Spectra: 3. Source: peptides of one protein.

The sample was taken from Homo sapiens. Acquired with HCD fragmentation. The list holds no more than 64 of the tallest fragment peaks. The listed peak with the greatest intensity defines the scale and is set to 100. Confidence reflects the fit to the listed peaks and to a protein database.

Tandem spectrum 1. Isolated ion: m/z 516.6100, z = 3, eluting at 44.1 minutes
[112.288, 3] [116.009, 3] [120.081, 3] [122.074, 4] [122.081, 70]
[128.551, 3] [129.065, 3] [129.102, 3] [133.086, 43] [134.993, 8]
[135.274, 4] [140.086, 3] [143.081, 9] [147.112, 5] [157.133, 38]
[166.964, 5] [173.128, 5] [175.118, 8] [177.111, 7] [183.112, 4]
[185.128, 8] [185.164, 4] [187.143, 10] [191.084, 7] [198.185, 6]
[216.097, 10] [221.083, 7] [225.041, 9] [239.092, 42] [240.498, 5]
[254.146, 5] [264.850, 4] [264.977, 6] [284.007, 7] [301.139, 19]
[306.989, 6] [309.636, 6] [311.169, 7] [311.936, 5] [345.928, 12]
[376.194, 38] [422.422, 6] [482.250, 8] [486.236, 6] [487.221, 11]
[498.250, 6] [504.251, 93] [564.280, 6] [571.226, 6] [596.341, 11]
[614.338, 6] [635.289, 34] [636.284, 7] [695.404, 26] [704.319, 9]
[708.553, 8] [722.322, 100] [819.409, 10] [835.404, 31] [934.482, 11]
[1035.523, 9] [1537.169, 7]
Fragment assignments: y1 (175.12), y3 (376.19), y4 (504.25), y5 (635.29), y6 (722.32), y7 (835.40), y8 (934.48), y9 (1035.52), b2 (185.13), y4-H2O (486.24), y4-NH3 (487.22), y5-NH3++ (309.64), y6-H2O (704.32), b6-H2O (596.34), b7-H2O (695.40), a2 (157.13), int TN (216.10)
Likeliest peptide: ALTNLTVLSMQSNR [almost certain]

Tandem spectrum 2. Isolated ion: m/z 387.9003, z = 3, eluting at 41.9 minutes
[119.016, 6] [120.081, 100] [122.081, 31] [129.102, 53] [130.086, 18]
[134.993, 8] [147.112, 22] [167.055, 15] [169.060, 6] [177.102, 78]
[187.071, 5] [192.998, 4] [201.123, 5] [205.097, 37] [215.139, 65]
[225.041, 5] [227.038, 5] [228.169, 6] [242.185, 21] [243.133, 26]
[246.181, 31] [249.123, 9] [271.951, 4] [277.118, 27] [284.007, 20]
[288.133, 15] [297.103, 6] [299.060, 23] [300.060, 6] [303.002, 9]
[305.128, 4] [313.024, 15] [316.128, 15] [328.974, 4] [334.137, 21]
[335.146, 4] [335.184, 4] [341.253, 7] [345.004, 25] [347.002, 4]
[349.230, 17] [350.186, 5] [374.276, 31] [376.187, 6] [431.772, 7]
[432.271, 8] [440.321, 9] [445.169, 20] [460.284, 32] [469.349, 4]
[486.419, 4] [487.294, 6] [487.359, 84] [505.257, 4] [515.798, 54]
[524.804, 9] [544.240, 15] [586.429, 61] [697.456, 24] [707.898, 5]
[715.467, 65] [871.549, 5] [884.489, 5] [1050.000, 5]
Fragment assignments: y2 (246.18), y3 (374.28), y4 (487.36), y5 (586.43), y6 (715.47), y7++ (431.77), y8++ (460.28), y9++ (524.80), b2 (243.13), y2-H2O (228.17), y4-H2O (469.35), y6-H2O (697.46), y6-H2O++ (349.23), y9-H2O++ (515.80), a2 (215.14), int EG-H2O (169.06), int GF-CO (177.10), int EG (187.07), int GF (205.10), int LK (242.19), int FE-CO (249.12), int FE (277.12), int EGF-H2O (316.13), int EGF (334.14), int VLK (341.25), int FEV (376.19), Imm-F (120.08), y7++ M+1 (432.27)
Likeliest peptide: IEGFEVLKKV [almost certain]

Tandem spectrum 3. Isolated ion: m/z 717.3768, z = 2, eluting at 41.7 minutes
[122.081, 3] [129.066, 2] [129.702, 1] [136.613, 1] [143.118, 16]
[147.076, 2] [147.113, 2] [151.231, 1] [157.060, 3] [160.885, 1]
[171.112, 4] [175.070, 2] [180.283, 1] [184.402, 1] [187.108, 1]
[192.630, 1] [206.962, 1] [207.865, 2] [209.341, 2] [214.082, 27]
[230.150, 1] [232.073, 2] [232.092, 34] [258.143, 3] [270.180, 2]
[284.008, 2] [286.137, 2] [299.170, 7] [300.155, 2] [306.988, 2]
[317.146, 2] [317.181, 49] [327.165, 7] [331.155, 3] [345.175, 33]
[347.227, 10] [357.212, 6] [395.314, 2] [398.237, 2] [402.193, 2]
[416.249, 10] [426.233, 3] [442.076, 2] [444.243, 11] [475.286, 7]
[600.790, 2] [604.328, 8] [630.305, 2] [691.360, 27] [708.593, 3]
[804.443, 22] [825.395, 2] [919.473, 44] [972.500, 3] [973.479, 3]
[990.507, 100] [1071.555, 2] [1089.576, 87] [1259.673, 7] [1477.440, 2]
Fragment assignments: y1 (147.11), y3 (347.23), y4 (475.29), y5 (604.33), y6 (691.36), y7 (804.44), y8 (919.47), y9 (990.51), y10 (1089.58), y12 (1259.67), b2 (175.07), b3 (232.09), b4 (345.18), b5 (444.24), b7 (630.31), y9-H2O (972.50), y9-NH3 (973.48), y10-H2O (1071.56), b2-H2O (157.06), b3-H2O (214.08), b4-H2O (327.17), b5-H2O (426.23), a2 (147.08), a4 (317.18), a5 (416.25), int GI-CO (143.12), int GI (171.11), int SGI (258.14), int GIV (270.18), int VAD (286.14), int ADL (300.16), int SGIV (357.21)
Likeliest peptide: SSGIVADLSEQSLK [almost certain]

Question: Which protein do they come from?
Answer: Protein phosphatase 1 regulatory subunit 7 (PPP1R7, Q15435).

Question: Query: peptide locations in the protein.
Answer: SSGIVADLSEQSLK (36-49), IEGFEVLKKV (91-100), ALTNLTVLSMQSNR (228-241).

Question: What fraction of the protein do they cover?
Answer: The sequence coverage is 38 of 360 residues, equal to 11%.